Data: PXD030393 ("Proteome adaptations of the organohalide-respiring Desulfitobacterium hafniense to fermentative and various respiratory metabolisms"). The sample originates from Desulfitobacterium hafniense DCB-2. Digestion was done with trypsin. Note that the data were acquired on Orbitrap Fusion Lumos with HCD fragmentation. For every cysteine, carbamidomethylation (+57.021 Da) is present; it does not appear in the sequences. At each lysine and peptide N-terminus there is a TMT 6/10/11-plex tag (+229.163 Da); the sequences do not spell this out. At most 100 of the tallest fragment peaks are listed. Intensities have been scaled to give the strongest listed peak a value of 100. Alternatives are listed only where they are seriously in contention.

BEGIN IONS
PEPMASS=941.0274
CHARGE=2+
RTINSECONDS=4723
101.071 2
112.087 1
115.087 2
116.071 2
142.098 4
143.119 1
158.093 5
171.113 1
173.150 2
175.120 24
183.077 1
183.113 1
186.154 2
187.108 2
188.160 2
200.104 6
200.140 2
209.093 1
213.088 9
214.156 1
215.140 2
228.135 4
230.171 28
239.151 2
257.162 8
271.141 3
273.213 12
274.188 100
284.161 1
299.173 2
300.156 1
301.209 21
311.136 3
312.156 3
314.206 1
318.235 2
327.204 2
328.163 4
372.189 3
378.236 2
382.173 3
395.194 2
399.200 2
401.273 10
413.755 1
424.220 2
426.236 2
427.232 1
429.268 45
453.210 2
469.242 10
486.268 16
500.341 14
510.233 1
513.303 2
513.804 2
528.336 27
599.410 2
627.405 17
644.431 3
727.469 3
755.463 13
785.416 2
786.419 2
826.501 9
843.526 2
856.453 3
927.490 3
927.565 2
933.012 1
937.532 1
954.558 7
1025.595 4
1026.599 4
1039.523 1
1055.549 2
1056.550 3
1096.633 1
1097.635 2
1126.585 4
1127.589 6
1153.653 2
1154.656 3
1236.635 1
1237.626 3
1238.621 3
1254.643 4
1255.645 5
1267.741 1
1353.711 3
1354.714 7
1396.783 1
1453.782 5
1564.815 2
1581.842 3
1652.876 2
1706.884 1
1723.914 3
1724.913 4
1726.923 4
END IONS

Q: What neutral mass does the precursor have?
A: Evaluating 2 × (m/z − 1.00728) gives 1880.040 Da.

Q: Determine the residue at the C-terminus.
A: Arginine (R).

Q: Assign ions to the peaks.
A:
mz,ion
175.120,y1
274.188,y2
486.268,y4
785.416,y7
856.453,y8
927.490,y9
1055.549,y10
1126.585,y11
1254.643,y12
1353.711,y13
301.209,b1
429.268,b2
528.336,b3
627.405,b4
755.463,b5
826.501,b6
954.558,b7
1025.595,b8
1096.633,b9
1153.653,b10
158.093,y1-NH3
257.162,y2-NH3
372.189,y3-NH3
469.242,y4-NH3
1236.635,y12-H2O
1237.626,y12-NH3
937.532,b7-NH3
273.213,a1
401.273,a2
500.341,a3
599.410,a4
727.469,a5
143.119,int GL-CO
171.113,int GL
200.104,int QA
200.140,int QV-CO
213.088,int PD
228.135,int QV
271.141,int AQA
299.173,int VQA
300.156,int GLE
312.156,int PDV
327.204,int QVV
328.163,int QAQ
399.200,int QAQA
427.232,int VQAQ
101.071,immonium Q
112.087,immonium R-NH3
230.171,cleaved tag
1026.599,b8 13C
1154.656,b10 13C
1238.621,y12-NH3 13C
1255.645,y12 13C

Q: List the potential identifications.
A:
1. AQVVQAQAAGLEPDVR (0.99)

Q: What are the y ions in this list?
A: y1, y2, y4, y7, y8, y9, y10, y11, y12 and y13.

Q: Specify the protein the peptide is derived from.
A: Cobyric acid synthase (cobQ, B8G242), residues 63 to 78.